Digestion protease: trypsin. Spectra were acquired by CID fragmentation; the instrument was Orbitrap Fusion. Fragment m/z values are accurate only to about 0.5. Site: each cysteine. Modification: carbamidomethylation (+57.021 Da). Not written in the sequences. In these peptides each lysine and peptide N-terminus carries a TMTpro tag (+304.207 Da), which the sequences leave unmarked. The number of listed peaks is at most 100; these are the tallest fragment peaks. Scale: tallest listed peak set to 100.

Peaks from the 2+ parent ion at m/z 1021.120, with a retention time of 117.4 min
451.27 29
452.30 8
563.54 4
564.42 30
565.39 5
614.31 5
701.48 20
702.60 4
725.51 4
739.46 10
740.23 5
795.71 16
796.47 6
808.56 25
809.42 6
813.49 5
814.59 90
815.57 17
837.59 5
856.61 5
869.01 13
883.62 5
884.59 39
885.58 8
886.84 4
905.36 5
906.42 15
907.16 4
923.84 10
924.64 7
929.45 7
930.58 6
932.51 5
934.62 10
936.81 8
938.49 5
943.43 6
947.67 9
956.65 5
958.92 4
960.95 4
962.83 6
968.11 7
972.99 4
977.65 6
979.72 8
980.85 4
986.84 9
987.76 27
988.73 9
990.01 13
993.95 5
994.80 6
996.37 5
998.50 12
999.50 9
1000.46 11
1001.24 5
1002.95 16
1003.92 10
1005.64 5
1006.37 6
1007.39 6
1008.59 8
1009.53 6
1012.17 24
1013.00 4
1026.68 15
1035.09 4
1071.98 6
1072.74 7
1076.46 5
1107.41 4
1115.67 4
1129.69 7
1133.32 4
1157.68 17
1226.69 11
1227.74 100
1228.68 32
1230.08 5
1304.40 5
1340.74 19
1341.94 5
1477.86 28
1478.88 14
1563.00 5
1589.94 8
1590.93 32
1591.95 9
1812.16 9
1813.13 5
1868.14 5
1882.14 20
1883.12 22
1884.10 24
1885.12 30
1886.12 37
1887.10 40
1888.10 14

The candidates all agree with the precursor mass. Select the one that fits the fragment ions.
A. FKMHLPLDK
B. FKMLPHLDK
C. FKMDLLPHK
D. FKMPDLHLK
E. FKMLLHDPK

Candidate D. Series b and y, matched ions: 8 for A, 9 for B, 9 for C, 16 for D and 9 for E.

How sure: 0.99
Fragment annotation:
y1	451.27
b1	452.30
y2	564.42
y2 M+1	565.39
y3	701.48
y3 M+1	702.60
b7^2+	739.46
y8^2+	795.71
y4	814.59
y4 M+1	815.57
a2	856.61
b2	884.59
b2 M+1	885.58
a3	987.76
b3-NH3	998.50
b3-NH3 M+1	999.50
y6-H2O	1008.59
parent-H2O^2+	1012.17
y6	1026.68
y7	1157.68
b5	1227.74
b5 M+1	1228.68
b6	1340.74
b6 M+1	1341.94
b7	1477.86
b7 M+1	1478.88
a8	1563.00
y8	1589.94
b8	1590.93
b8 M+1	1591.95